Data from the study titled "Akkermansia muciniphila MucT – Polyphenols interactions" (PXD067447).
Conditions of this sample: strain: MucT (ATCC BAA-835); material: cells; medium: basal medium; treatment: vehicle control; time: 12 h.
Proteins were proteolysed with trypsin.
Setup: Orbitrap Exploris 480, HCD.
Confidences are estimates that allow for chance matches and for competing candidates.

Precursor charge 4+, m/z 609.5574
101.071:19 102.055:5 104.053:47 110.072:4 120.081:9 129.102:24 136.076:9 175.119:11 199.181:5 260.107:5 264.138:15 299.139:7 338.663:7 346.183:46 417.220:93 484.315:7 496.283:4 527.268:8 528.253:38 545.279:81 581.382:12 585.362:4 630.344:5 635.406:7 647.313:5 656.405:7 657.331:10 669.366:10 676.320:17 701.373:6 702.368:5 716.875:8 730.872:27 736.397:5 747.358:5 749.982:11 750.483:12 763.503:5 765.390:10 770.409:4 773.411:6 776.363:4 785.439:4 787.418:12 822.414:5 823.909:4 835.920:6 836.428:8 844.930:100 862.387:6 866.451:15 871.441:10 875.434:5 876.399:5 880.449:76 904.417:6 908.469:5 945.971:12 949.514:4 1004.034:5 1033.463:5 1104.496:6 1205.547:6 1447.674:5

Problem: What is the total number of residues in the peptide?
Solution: It contains 21 residues.

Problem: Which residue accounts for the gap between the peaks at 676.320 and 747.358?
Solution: For a gap of 71.038, the match is alanine (A), with residue mass 71.037.

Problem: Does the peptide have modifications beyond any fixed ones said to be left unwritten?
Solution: None to report.

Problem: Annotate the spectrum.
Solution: 175.119 y1 | 346.183 y3 | 417.220 y4 | 545.279 y5 | 676.320 y6 | 338.663 y6^2 | 747.358 y7 | 862.387 y8 | 484.315 b4 | 585.362 b5 | 656.405 b6 | 785.439 b7 | 730.872 b12^2 | 787.418 b13^2 | 844.930 b14^2 | 880.449 b15^2 | 945.971 b16^2 | 528.253 y5-NH3 | 835.920 b14-H2O^2 | 871.441 b15-H2O^2 | 260.107 internal MQ | 101.071 immonium Q | 102.055 immonium E | 104.053 immonium M | 120.081 immonium F | 836.428 b14-H2O^2+i

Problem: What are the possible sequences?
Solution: KLELTAEQERDFLDAMQAGNR
Estimated probability: 99%

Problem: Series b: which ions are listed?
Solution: b4, b5, b6, b7, b12, b13, b14, b15 and b16.

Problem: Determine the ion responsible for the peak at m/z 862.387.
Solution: m/z 862.387: y8, the last 8 residues (DAMQAGNR), charge 1+.